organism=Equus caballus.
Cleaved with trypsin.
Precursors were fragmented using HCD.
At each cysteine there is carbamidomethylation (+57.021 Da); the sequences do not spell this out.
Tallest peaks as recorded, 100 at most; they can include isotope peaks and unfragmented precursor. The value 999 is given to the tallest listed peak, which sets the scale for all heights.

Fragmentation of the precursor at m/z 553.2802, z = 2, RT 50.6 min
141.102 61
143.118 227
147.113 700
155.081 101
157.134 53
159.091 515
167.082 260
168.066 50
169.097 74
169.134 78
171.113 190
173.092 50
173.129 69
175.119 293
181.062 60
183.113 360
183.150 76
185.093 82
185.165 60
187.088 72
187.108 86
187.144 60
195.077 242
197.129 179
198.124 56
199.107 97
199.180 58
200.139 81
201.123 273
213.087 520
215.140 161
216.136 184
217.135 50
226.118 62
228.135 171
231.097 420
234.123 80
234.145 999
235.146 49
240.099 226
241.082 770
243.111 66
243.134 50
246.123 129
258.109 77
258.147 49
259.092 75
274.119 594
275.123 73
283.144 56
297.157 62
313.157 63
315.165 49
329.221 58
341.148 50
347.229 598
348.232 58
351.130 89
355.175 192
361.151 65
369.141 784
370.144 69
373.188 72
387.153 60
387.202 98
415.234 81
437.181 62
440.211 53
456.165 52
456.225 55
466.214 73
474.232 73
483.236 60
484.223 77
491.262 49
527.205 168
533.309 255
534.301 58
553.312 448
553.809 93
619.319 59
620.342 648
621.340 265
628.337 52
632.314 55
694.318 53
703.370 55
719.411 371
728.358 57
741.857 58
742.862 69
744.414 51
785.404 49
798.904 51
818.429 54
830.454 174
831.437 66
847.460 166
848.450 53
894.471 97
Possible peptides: {"EEQVSWLSK": 0.99}
Formula: C49H76N12O17 | Theoretical neutral mass: 1104.5451 Da | Precursor error: +0.6 ppm | Matched intensity: 63% | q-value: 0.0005 | Source protein: Citrate synthase (CS, F6XMS1) | Location: 131-139 | Taxon: Equus caballus | Order not shown by the fragments: none
Annotated peaks: y1 (147.113); y2 (234.145); y3 (347.229); y4 (533.309); y5 (620.342); y6 (719.411); y7 (847.460); b2 (259.092); b3 (387.153); y2-H2O (216.136); y3-H2O (329.221); y7-NH3 (830.454); y7-H2O(2+) (415.234); b2-H2O (241.082); b3-H2O (369.141); a2 (231.097); VS-H2O internal (169.097); LS-CO internal (173.129); LS-H2O internal (183.113); VS internal (187.108); QV-CO internal (200.139); LS internal (201.123); QV internal (228.135); EQ-H2O internal (240.099); SW-CO internal (246.123); EQ internal (258.109); SW internal (274.119); QVS-H2O internal (297.157); QVS internal (315.165); VSW-H2O internal (355.175); VSW internal (373.188); SWL internal (387.202); SWLS internal (474.232); immonium W (159.091); SW internal iso1 (275.123); y3 iso1 (348.232); b3-H2O iso1 (370.144); y5 iso1 (621.340)